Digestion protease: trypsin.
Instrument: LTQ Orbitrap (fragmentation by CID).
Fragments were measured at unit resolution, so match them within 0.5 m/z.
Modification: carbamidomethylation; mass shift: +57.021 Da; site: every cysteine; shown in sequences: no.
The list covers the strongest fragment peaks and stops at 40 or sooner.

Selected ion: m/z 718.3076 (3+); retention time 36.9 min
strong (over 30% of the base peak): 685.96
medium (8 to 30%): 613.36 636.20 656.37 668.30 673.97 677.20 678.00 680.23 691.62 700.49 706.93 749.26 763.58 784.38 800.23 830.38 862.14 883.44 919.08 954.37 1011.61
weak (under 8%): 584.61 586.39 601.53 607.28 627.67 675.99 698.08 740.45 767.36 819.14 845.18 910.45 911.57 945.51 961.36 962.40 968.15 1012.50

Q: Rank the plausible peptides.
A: MSNS[Phospho]QGDGEHFVQPPSEVK
Assignment confidence: good
Alternatives: MS[Phospho]NSQGDGEHFVQPPSEVK [speculative]

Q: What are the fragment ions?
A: 685.96 (prec-H3PO4³⁺), 763.58 (y14²⁺), 656.37 (y6), 1011.61 (y18²⁺), 700.49 (b13-H3PO4²⁺), 636.20 (b12-H3PO4²⁺ or b11²⁺), 919.08 (y17-H3PO4²⁺), 784.38 (y7), 862.14 (y16-H3PO4²⁺), 954.37 (b17²⁺), 800.23 (b7), 883.44 (y8), 749.26 (b13²⁺ or b14-H3PO4²⁺), 767.36 (y7-NH3)

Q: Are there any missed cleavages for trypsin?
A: No missed cleavages.

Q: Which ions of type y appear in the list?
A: y6, y7, y8, y14 and y18.